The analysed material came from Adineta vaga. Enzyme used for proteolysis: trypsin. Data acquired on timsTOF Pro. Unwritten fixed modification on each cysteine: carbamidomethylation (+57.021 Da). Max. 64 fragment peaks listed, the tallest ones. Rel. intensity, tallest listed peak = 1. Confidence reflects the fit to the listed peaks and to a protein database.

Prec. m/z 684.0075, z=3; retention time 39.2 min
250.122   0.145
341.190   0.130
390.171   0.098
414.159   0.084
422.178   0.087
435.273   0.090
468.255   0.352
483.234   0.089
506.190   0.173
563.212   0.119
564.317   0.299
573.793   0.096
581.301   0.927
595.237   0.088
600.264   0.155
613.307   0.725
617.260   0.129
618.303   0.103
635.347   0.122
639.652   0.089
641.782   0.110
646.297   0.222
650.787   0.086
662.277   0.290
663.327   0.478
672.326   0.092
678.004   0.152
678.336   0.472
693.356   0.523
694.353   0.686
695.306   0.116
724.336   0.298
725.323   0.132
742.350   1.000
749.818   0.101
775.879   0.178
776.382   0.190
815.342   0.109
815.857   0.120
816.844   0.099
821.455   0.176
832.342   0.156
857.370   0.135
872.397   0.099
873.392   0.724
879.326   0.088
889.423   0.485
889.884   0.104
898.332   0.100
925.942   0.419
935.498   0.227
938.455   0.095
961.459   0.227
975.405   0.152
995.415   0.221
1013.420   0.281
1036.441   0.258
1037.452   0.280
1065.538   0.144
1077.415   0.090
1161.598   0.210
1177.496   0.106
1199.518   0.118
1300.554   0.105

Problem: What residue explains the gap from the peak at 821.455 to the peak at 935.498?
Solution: Delta = 114.043; match: asparagine (N) (residue mass 114.043).

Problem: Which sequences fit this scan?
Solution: KAWNYPEPENKEEFIR (0.99)

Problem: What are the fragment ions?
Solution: y3 at 435.273, y7++ at 468.255, b4-NH3 at 483.234, y4 at 564.317, y9++ at 581.301, b5-NH3 at 646.297, b5 at 663.327, precursor-H2O+++ at 678.004, precursor-NH3+++ at 678.336, y5 at 693.356, y11++ at 694.353, y12++ at 775.879, y12++ 13C at 776.382, y6 at 821.455, b7-NH3 at 872.397, b14-NH3++ at 873.392, b7 at 889.423, y14++ at 925.942, y7 at 935.498, b15++ at 938.455, y15++ at 961.459, y9 at 1161.598
Looks chimeric with: VGDFNESTYYMEGNTGHK, charge 3, m/z 683.63; its peaks: y6 at 613.307, b6 at 662.277, y7 at 742.350, b9 at 1013.420, y10 at 1199.518